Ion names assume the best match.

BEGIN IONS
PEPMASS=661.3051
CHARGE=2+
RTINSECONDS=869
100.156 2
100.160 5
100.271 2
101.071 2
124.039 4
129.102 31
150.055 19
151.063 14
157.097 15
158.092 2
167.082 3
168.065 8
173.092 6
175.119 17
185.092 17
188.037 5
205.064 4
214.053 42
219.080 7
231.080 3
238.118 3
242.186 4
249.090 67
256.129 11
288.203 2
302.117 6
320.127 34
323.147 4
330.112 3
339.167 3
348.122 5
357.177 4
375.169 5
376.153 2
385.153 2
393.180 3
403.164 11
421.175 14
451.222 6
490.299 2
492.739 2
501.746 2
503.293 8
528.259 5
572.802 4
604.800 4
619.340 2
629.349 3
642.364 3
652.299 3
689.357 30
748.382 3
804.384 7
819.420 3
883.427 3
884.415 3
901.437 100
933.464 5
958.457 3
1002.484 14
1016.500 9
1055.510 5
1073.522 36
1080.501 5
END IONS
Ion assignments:
175.119,y1
288.203,y2
503.293,y4
689.357,y6
804.384,y7
901.437,y8
451.222,y8^2+
1002.484,y9
501.746,y9^2+
1073.522,y10
249.090,b2
320.127,b3
421.175,b4
158.092,y1-NH3
883.427,y8-H2O
884.415,y8-NH3
492.739,y9-H2O^2+
1055.510,y10-H2O
528.259,y10-H2O^2+
185.092,b2-CH4SO
231.080,b2-H2O
256.129,b3-CH4SO
302.117,b3-H2O
357.177,b4-CH4SO
403.164,b4-H2O
393.180,a4
652.299,parent-H2O^2+
173.092,int AT
219.080,int M(+15.99)A
101.071,imm(Q)
Candidate sequences:
1) TM(+15.99)ATPDGESQIR (confidence 0.99)
PTMs: oxidation on M2
Monoisotopic mass: 1320.5980 Da
Precursor error: -1.8 ppm
Share of listed intensity explained: 65%
Bond coverage: 8 of 11
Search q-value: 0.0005
Protein match: Trigger factor (tig, B5Y8Q5)
Location: 209-220
Species: Coprothermobacter proteolyticus
Residues whose order the peaks leave open: T1-M2, G7-E8, S9-Q10
Another precursor seems to contribute: IKM(+15.99)NAEELTTR (2+, m/z 661.34): b2 242.186, y4 490.299, y5 619.340, y6 748.382, y7 819.420, y8 933.464, y9 1080.501

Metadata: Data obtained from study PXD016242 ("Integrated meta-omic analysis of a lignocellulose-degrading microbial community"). Experimental condition: organism: SEM1b microbial consortium (Ruminiclostridium thermocellum, Coprothermobacter proteolyticus, Methanothermobacter thermautotrophicus and others); material: cells from culture; medium: spruce cellulose medium; time: 23 h. The peptides come from proteins digested with trypsin. MS instrument: Q Exactive | fragmentation: HCD.